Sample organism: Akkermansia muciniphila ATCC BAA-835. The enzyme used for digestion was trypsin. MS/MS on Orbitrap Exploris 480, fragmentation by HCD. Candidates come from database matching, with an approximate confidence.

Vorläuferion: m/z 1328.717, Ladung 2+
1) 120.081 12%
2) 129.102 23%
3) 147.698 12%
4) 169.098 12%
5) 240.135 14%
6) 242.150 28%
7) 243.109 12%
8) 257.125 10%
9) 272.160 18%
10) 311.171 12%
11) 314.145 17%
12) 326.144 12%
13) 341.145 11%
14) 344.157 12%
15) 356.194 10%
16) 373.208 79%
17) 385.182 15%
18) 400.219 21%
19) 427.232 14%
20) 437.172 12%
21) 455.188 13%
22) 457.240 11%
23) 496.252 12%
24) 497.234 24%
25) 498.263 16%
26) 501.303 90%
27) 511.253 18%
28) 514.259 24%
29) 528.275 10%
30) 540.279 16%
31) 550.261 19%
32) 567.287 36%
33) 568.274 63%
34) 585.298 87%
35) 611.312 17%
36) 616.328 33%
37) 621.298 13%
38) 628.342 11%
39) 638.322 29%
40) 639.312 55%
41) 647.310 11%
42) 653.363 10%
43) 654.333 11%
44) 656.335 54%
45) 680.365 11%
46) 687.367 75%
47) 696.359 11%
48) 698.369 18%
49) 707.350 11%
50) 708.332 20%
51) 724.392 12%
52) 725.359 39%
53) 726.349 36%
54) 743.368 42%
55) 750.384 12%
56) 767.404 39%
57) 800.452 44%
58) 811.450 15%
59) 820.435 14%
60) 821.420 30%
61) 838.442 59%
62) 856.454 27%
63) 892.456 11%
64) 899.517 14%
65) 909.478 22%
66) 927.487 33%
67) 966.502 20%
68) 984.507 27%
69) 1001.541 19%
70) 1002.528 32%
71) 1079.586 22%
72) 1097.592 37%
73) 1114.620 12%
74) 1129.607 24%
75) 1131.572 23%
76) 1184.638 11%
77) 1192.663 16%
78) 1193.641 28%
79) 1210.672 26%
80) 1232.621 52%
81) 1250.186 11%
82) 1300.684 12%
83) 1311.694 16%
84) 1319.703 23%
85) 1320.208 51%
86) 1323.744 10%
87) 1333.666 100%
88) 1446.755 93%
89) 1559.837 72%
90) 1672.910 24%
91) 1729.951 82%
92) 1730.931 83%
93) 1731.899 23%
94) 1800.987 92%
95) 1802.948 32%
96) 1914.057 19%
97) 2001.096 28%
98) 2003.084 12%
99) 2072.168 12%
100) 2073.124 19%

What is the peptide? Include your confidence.
SALQNAASIAGLLLTTECVIADKPEK
Match confidence: 0.99
Not ruled out: none in contention

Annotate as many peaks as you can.
129.102 [y1-H2O], 242.150 [int(LQ)], 243.109 [int(QN)], 257.125 [int(NAA)], 272.160 [b3], 314.145 [int(QNA)], 344.157 [int(NAAS)], 356.194 [int(LQN)], 373.208 [y3], 385.182 [int(QNAA)], 400.219 [b4], 427.232 [int(ALQN)], 496.252 [b5-H2O], 497.234 [b5-NH3], 501.303 [y4], 514.259 [b5], 567.287 [b6-H2O], 568.274 [b6-NH3], 585.298 [b6], 616.328 [y5], 628.342 [a7], 638.322 [b7-H2O], 639.312 [b7-NH3], 656.335 [b7], 687.367 [y6], 725.359 [b8-H2O], 726.349 [b8-NH3], 743.368 [b8], 800.452 [y7], 838.442 [b9-H2O], 856.454 [b9], 899.517 [y8], 909.478 [b10-H2O], 927.487 [b10], 966.502 [b11-H2O], 984.507 [b11], 1002.528 [y9], 1079.586 [b12-H2O], 1097.592 [b12], 1131.572 [y10], 1184.638 [y23-NH3^2], 1192.663 [b13-H2O], 1193.641 [b13-NH3], 1210.672 [b13], 1232.621 [y11], 1319.703 [precursor-H2O^2], 1320.208 [precursor-NH3^2], 1333.666 [y12], 1446.755 [y13], 1559.837 [y14], 1672.910 [y15], 1729.951 [y16], 1800.987 [y17], 1914.057 [y18], 2001.096 [y19]

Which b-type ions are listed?
b3, b4, b5, b6, b7, b8, b9, b10, b11, b12 and b13.

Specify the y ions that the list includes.
y3, y4, y5, y6, y7, y8, y9, y10, y11, y12, y13, y14, y15, y16, y17, y18 and y19.